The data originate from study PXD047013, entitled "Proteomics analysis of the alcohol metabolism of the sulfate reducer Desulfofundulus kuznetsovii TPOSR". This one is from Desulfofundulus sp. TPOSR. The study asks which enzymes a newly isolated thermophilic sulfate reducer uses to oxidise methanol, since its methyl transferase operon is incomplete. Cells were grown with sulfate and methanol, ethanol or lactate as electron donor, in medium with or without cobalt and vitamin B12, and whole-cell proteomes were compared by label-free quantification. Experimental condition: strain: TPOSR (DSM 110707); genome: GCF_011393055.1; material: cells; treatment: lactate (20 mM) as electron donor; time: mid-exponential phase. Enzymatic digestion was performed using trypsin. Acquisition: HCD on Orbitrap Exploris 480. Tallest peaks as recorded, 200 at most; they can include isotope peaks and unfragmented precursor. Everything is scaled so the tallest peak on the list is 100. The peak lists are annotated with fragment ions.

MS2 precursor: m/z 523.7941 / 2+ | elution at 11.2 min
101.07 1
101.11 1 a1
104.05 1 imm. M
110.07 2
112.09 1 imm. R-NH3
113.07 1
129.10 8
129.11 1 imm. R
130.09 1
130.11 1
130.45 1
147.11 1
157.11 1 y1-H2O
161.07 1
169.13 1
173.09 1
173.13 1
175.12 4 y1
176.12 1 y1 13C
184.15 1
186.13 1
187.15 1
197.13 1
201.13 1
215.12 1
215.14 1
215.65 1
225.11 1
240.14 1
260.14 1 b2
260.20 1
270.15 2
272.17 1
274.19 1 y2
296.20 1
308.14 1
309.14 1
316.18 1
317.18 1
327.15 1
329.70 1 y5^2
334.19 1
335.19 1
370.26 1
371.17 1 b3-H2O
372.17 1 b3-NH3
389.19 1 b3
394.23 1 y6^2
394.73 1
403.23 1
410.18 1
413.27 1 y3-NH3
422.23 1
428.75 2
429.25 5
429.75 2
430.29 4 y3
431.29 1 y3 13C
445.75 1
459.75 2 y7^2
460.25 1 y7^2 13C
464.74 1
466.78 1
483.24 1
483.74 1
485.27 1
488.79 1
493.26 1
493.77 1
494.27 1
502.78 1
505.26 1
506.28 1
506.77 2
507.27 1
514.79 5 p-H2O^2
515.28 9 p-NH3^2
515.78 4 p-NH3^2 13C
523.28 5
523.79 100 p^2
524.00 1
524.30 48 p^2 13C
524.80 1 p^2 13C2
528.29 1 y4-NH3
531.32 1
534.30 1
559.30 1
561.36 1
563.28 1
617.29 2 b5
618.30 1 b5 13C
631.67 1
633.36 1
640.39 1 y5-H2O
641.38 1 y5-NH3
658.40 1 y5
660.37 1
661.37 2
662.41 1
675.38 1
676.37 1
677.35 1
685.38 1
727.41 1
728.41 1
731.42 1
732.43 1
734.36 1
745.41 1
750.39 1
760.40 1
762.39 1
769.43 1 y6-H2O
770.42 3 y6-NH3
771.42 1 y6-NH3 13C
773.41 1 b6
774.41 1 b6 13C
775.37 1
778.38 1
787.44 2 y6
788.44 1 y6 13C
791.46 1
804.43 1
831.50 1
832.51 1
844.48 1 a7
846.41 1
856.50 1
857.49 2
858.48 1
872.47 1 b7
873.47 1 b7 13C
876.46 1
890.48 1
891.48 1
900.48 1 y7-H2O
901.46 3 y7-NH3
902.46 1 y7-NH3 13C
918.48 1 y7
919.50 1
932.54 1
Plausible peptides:
1. KMELDRVR (firm)
Mass error: +3.2 ppm; Share of listed intensity explained: 71%; Bonds covered: 6 of 7; Protein: Protease-4 (SAMN02745219_02842, A0A1M6KBX2); Protein positions: 216-223; Residues the ladder does not order: L4-D5